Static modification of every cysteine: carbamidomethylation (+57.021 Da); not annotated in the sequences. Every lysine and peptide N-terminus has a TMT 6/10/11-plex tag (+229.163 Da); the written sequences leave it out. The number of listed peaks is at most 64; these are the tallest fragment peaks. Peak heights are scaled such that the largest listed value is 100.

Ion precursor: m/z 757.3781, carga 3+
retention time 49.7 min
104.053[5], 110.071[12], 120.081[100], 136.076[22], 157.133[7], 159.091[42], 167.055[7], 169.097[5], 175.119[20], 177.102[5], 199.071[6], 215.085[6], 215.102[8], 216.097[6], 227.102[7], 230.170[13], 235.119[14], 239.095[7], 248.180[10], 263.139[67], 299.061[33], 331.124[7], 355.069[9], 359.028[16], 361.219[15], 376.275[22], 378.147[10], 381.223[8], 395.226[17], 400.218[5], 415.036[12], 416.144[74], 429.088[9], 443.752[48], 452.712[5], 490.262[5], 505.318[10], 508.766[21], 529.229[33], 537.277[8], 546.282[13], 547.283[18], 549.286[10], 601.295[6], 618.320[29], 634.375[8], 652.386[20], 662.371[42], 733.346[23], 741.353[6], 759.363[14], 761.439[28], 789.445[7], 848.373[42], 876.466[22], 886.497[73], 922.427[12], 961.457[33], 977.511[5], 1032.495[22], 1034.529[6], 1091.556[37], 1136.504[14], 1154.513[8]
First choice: DFGLVDTGGFALDDAGESVR [secure]
Modified residues: only the fixed ones; Calculated mass: 2269.1065 Da; Share of listed intensity explained: 40%; Backbone bonds with an ion: 16 of 19; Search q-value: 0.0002; Residues whose order the peaks leave open: D1-G3, S18-V19
What each peak is:
104.053[5] = ?, 110.071[12] = ?, 120.081[100] = F immonium, 136.076[22] = ?, 157.133[7] = ?, 159.091[42] = ?, 167.055[7] = ?, 169.097[5] = ?, 175.119[20] = y1, 177.102[5] = ?, 199.071[6] = ?, 215.085[6] = ?, 215.102[8] = ?, 216.097[6] = int(TGG), 227.102[7] = ?, 230.170[13] = whole tag, 235.119[14] = ?, 239.095[7] = ?, 248.180[10] = ?, 263.139[67] = ?, 299.061[33] = ?, 331.124[7] = int(DTGG), 355.069[9] = ?, 359.028[16] = ?, 361.219[15] = y3, 376.275[22] = ?, 378.147[10] = ?, 381.223[8] = ?, 395.226[17] = ?, 400.218[5] = ?, 415.036[12] = ?, 416.144[74] = ?, 429.088[9] = ?, 443.752[48] = ?, 452.712[5] = ?, 490.262[5] = y4, 505.318[10] = ?, 508.766[21] = ?, 529.229[33] = ?, 537.277[8] = ?, 546.282[13] = ?, 547.283[18] = y5, 549.286[10] = b3, 601.295[6] = y6-NH3, 618.320[29] = y6, 634.375[8] = a4, 652.386[20] = ?, 662.371[42] = b4, 733.346[23] = y7, 741.353[6] = ?, 759.363[14] = ?, 761.439[28] = b5, 789.445[7] = ?, 848.373[42] = y8, 876.466[22] = b6, 886.497[73] = ?, 922.427[12] = ?, 961.457[33] = y9, 977.511[5] = b7, 1032.495[22] = y10, 1034.529[6] = b8, 1091.556[37] = b9, 1136.504[14] = ?, 1154.513[8] = ?

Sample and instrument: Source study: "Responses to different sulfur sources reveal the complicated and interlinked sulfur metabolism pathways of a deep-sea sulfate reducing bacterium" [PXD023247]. Organism: Oceanidesulfovibrio marinus. Cells lysed by sonication in 8 M urea; reduced, alkylated, trypsin digested; TMT labelled, pooled; high-pH reverse-phase fractionation; nanoLC-MS/MS on Q Exactive Plus, NSI positive mode, data-dependent acquisition. Sample conditions: run type: fraction series; strain: CS1; material: cells. Enzyme: trypsin. Recorded with HCD fragmentation (instrument: Q Exactive Plus).